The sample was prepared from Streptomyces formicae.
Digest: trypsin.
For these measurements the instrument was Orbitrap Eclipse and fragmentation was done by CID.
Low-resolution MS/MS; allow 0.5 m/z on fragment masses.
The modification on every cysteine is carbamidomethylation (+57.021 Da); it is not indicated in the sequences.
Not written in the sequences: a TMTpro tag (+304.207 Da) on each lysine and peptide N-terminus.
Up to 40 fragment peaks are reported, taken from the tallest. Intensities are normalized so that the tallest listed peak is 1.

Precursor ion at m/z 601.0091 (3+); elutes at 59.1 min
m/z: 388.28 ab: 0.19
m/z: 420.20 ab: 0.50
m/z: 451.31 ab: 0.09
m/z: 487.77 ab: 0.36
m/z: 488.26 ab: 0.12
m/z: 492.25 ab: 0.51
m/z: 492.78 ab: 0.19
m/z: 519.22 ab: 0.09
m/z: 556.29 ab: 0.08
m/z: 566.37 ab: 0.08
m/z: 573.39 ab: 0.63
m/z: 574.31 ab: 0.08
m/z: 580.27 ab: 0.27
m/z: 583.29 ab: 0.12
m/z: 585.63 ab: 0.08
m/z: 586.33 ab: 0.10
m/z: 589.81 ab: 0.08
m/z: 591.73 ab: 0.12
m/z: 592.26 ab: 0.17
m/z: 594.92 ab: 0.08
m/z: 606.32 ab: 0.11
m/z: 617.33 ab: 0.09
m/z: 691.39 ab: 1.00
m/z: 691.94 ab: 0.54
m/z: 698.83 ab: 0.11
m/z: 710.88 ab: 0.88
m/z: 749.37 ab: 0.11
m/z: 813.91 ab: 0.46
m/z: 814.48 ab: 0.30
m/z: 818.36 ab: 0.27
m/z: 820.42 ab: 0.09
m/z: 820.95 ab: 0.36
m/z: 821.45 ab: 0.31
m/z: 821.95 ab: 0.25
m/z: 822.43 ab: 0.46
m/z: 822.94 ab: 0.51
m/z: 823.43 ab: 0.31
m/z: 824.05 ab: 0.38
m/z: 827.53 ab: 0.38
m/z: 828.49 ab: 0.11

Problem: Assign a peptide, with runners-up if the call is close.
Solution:
- DVSPDRPIVLTER: high, 99%

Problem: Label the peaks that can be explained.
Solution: 420.20 (b1), 487.77 (b6++), 492.25 (y8++), 519.22 (b2), 594.92 (precursor-H2O+++), 606.32 (b3), 617.33 (y5), 691.39 (y12++), 698.83 (b10++), 749.37 (b11++), 813.91 (b12++), 818.36 (b5), 827.53 (y7), 828.49 (y7 isotope)